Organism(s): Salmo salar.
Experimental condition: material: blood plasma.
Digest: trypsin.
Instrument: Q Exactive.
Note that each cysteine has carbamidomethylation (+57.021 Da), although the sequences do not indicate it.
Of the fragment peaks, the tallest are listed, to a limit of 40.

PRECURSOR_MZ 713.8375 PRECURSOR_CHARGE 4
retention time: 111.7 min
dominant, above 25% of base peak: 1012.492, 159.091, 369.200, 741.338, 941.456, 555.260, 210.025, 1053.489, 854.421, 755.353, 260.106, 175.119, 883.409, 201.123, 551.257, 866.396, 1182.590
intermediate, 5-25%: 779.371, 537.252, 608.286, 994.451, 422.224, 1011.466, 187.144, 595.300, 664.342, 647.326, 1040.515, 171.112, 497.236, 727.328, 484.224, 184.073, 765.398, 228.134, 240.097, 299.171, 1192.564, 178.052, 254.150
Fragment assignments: 159.091 (imm W); 171.112 (internal GI); 175.119 (y1); 201.123 (internal SL); 228.134 (b3); 299.171 (internal QGI); 369.200 (y3); 484.224 (y4); 537.252 (y5-H2O); 555.260 (y5); 647.326 (y12-NH3++); 741.338 (y6); 755.353 (y14-NH3++); 765.398 (b7); 854.421 (y7); 941.456 (y8); 1012.492 (y9); 1053.489 (b10); 1182.590 (y11)
Suggested sequence: GGIWTHICGAWSSEQGIASLWADGHR - high, 90%
Chemical formula: C126H182N38O37S | Error: -1.4 ppm | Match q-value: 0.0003 | Neutral mass: 2851.321 Da